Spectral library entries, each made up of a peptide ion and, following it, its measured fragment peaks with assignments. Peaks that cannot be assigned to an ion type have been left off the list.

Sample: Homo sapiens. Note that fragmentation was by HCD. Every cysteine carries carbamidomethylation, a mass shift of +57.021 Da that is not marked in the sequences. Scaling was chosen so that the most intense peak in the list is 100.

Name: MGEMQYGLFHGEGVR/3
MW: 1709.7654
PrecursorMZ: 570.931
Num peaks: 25
110.07 16 H immonium
120.08 34 F immonium
136.08 19 Y immonium
158.09 5 y1-NH3
159.08 5 internal GE-CO
161.08 11 a2
175.12 39 y1
187.07 22 internal GE
189.07 43 b2
221.09 5 internal YG
260.11 32 internal MQ
285.13 5 internal FH
290.12 5 a3
318.11 56 b3
331.21 40 y3
334.18 6 internal YGL
401.21 4 y7^2+
460.25 6 y4
517.28 100 y5
654.34 82 y6
801.41 50 y7
914.49 14 y8
954.48 6 y9-NH3
971.51 60 y9
1134.57 43 y10
Conf.: 99%

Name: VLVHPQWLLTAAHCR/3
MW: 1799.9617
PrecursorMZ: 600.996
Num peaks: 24
110.07 62 H immonium
159.09 27 W immonium
175.12 11 y1
185.16 32 a2
213.16 15 b2
226.12 24 internal PQ
236.61 8 y3^2+
335.14 6 y2
358.17 15 y6^2+
412.19 8 internal PQW
449.29 10 b4
472.20 22 y3
543.24 36 y4
614.28 35 y5
674.39 15 b6
676.84 12 y11^2+
715.33 100 y6
736.87 9 y12-NH3^2+
828.41 57 y7
860.47 51 b7
941.49 8 y8
973.56 39 b8
1086.64 8 b9
1127.58 8 y9
Conf.: 99%